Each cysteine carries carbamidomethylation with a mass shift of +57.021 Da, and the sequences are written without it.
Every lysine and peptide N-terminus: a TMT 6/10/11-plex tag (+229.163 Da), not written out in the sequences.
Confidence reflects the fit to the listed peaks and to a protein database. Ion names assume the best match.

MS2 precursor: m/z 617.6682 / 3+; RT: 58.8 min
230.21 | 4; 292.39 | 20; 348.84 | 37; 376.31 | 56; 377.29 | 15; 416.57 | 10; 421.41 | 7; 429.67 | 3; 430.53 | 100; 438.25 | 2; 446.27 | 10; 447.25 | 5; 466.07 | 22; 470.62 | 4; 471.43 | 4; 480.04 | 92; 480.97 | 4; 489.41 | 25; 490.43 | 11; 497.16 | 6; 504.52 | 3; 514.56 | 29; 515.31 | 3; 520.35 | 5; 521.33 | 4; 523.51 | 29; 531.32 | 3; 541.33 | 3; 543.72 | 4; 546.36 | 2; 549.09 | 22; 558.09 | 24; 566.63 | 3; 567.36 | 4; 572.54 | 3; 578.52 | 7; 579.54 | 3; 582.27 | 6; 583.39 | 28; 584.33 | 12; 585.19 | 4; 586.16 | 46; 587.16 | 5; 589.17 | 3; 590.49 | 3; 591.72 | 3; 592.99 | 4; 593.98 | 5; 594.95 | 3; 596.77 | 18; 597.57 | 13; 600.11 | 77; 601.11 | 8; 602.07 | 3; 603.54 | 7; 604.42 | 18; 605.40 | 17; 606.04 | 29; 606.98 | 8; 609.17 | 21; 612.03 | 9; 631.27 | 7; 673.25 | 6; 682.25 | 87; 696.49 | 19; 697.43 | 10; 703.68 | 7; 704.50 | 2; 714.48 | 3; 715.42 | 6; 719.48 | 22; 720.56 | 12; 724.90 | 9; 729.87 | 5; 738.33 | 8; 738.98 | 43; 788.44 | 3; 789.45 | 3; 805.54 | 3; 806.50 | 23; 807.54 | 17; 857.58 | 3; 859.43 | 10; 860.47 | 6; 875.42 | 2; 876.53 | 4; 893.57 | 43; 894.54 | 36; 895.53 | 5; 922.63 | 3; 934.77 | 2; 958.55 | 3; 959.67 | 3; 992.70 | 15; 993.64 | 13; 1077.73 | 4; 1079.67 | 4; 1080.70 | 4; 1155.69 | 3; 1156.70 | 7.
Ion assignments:
  292.39 b(3)^2
  348.84 b(4)^2
  376.31 y(1)
  377.29 y(1) 13C
  430.53 b(5)^2
  446.27 b(2)
  480.04 b(6)^2
  489.41 y(2)
  514.56 b(7)-H2O^2
  523.51 b(7)^2
  558.09 b(8)-H2O^2
  578.52 y(8)^2
  583.39 b(3)
  584.33 b(3) 13C
  604.42 y(3)
  612.03 parent-H2O^3
  682.25 b(10)^2
  696.49 b(4)
  697.43 b(4) 13C
  719.48 y(4)
  720.56 y(4) 13C
  806.50 y(5)
  859.43 b(5)
  860.47 b(5) 13C
  893.57 y(6)
  958.55 b(6)
  992.70 y(7)
  1155.69 y(8)
Likeliest peptide: TN(deam)HIYVSSDDIK
Match probability: 0.95
Lower-ranked matches: none close
Modified residues: deamidation on N2 | Precursor mass error: +0.0 ppm | Bonds covered: 10 of 11 | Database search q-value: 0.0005 | Source protein: Pre-mRNA-processing-splicing factor 8 (PRPF8, Q6P2Q9) | Location: 2087-2098 | Residues the ladder does not order: T1-N2

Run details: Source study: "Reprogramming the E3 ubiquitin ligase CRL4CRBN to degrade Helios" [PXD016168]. The sample analysed here came from Homo sapiens. The sample: run type: fraction series; strain: Jurkat; material: cells; health: T-cell acute lymphoblastic leukemia cell line; time: 4 hours; tmt channels: vehicle (DMSO) x3, ALV1 1 µM, ALV2 1 µM; fraction: 14. Digestion of the proteins employed trypsin. Recorded with CID fragmentation (instrument: Orbitrap Fusion Lumos). Fragment m/z values are accurate only to about 0.5.